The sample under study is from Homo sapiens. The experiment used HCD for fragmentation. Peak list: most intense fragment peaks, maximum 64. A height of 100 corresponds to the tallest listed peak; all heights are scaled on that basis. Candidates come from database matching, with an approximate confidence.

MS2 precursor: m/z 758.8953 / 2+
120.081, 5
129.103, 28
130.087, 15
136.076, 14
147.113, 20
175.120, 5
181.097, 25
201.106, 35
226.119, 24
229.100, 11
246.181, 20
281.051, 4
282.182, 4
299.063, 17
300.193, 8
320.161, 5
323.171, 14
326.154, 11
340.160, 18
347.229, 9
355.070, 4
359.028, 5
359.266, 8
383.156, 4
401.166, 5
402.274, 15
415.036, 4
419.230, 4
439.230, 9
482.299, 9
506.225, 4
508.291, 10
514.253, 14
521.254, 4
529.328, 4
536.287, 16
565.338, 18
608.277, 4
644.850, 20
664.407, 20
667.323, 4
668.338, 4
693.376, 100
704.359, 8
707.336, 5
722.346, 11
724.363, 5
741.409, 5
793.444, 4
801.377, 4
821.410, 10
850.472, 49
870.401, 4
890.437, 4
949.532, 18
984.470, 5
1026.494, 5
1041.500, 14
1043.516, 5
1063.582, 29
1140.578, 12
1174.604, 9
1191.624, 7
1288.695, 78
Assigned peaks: y(1) +K = 147.11, y(2) +V = 246.18, y(4) +GV = 402.27, y(5) +Y = 565.34, y(6) +V = 664.41, y(7) +E = 793.44, y(8) +G = 850.47, y(9) +V = 949.53, y(10) +N = 1063.58, y(11) +Q = 1191.62, y(12) +P = 1288.70, y(12)++ = 644.85, y(13)++ +P = 693.38, b(2) +MP = 229.10, b(3) +P = 326.15, b(6) +QNV = 667.32, y(1)-H2O = 129.10, y(1)-NH3 = 130.09, y(11)-NH3 = 1174.60, a(2) = 201.11, int PQ = 226.12, int VYG = 320.16, int PPQ = 323.17, int PQN = 340.16, int VYGV = 419.23, int PQNV = 439.23, int PPQNV = 536.29, imm(Y) = 136.08
Suggested sequence: MPPQNVGEVYGVVK (0.99)
Formula: C68H109N17O20S
Calculated mass: 1515.7755 Da
Share of listed intensity explained: 71%
Protein: Adenylosuccinate synthetase isozyme 2 (ADSS2, P30520)
Taxon: Homo sapiens
Measured neutral mass: 1515.776 Da
Order taken from the database: G11-V12